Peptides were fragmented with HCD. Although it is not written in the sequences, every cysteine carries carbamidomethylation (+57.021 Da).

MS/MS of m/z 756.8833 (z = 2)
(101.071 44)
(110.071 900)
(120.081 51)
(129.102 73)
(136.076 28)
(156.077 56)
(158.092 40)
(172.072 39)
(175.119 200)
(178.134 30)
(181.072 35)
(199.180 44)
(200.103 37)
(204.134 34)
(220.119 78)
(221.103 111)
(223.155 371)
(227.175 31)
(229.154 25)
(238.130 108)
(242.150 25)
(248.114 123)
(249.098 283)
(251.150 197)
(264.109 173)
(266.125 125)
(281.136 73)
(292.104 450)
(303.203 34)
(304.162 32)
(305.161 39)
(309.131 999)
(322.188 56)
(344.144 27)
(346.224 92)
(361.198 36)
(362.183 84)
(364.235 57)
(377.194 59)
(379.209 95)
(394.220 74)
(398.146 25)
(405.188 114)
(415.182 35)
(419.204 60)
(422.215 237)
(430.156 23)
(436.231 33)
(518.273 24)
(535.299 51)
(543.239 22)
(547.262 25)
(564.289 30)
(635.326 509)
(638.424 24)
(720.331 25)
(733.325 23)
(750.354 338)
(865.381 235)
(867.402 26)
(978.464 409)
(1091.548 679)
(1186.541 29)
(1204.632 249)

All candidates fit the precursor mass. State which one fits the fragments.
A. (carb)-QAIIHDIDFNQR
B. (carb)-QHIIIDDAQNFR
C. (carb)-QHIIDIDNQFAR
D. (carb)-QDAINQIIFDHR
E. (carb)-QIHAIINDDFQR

Best fit: B
The counts of b and y ions that match are 3 for A, 14 for B, 10 for C, 2 for D and 4 for E.

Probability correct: 99%
What each peak is: {"immonium Q": 101.07, "immonium H": 110.07, "immonium F": 120.08, "y1-17": 158.09, "b1": 172.07, "y1": 175.12, "int. II-28": 199.18, "int. AQ": 200.10, "int. HI-28": 223.16, "int. II": 227.18, "int. HI": 251.15, "a2": 281.14, "b2-17": 292.10, "y2-17": 305.16, "b2": 309.13, "y2": 322.19, "int. IDD": 344.14, "int. HII": 364.24, "a3": 394.22, "b3-17": 405.19, "int. IDDA": 415.18, "y3-17": 419.20, "b3": 422.22, "int. DDAQ": 430.16, "y3": 436.23, "b4-17": 518.27, "b4": 535.30, "y4-17": 547.26, "y4": 564.29, "y5": 635.33, "y6-17": 733.33, "y6": 750.35, "y7": 865.38, "y8": 978.46, "y9": 1091.55, "y10": 1204.63}